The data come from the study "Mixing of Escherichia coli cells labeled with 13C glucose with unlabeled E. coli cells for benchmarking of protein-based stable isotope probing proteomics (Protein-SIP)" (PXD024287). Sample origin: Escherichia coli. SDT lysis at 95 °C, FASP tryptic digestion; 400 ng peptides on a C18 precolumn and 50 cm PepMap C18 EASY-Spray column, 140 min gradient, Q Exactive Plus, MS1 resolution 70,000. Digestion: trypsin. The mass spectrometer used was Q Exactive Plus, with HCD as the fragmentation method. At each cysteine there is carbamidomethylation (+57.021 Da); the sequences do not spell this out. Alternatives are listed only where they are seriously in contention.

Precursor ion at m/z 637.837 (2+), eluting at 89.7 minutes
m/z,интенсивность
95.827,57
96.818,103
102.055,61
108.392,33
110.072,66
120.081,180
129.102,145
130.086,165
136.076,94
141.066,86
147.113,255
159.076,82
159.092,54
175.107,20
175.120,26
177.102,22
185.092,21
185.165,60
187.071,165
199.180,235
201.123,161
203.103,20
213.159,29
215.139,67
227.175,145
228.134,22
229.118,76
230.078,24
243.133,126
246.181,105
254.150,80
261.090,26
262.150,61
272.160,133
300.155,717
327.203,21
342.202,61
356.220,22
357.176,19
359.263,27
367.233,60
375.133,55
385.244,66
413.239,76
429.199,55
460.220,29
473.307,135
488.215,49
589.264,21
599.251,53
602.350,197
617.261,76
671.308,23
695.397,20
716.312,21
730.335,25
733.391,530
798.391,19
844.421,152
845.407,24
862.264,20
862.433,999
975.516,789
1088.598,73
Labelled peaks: y1 +K at 147.113, y2 +V at 246.181, y3 +L at 359.263, y4 +N at 473.307, y5 +E at 602.350, y6 +M at 733.391, y7 +E at 862.433, y8 +L at 975.516, y9 +I at 1088.598, b2 +AD at 187.071, b3 +I at 300.155, b4 +L at 413.239, y1-H2O at 129.102, y1-NH3 at 130.086, y7-H2O at 844.421, y7-NH3 at 845.407, a2 at 159.076, a3 at 272.160, a4 at 385.244, int(LV-CO) at 185.165, int(IL-CO) at 199.180, int(DI-CO) at 201.123, int(LV) at 213.159, int(LE-CO) at 215.139, int(IL) at 227.175, int(NL) at 228.134, int(DI) at 229.118, int(LE) at 243.133, int(EM) at 261.090, int(NLV) at 327.203, int(DIL) at 342.202, int(ILE) at 356.220, int(ENL) at 357.176, int(MEN) at 375.133, int(MENL) at 488.215, Imm-E at 102.055
Leading candidate: ADILEMENLVK
Posterior probability: 0.99
Monoisotopic mass: 1273.6588 Da
Intensity explained: 82%
Bond coverage: 9 of 10
Order not shown by the fragments: A1-D2